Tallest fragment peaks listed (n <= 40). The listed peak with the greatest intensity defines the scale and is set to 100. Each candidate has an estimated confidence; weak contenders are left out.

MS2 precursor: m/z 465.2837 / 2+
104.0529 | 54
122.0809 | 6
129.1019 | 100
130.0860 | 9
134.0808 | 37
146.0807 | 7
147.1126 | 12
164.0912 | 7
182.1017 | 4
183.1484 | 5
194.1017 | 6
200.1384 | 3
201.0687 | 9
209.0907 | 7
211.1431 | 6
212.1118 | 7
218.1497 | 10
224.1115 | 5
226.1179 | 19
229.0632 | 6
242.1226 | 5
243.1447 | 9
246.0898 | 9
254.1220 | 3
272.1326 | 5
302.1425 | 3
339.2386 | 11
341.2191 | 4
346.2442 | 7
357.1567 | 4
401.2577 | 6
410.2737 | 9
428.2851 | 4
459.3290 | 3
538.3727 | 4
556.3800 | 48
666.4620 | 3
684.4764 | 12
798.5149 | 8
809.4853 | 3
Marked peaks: 147.11 (y1), 218.15 (y2), 346.24 (y3), 459.33 (y4), 556.38 (y5), 684.48 (y6), 798.51 (y7), 246.09 (b2), 129.10 (y1-H2O), 130.09 (y1-NH3), 200.14 (y2-H2O), 229.06 (b2-NH3), 357.16 (b3-NH3), 339.24 (KPL internal), 410.27 (PLKA internal), 104.05 (immonium M)
Top candidate: MNKPLKAK, almost certain
Modified residues: none
Chemical formula: C41H76N12O10S
Precursor error: +0.0 ppm
Share of listed intensity explained: 64%
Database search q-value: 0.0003
Protein: Protein O-mannosyl-transferase TMTC3 (TMTC3, Q6ZXV5)
Location: 576-583
Precursor neutral mass: 928.553 Da

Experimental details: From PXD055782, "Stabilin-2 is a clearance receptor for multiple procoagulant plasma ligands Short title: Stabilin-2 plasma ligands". The specimen is from Homo sapiens. The sample: material: cultured cells incubated with human plasma; treatment: human plasma and biotin (TurboID proximity labeling); extract: streptavidin pull-down of biotinylated proteins. The sample was digested using trypsin. Measured on Q Exactive (HCD).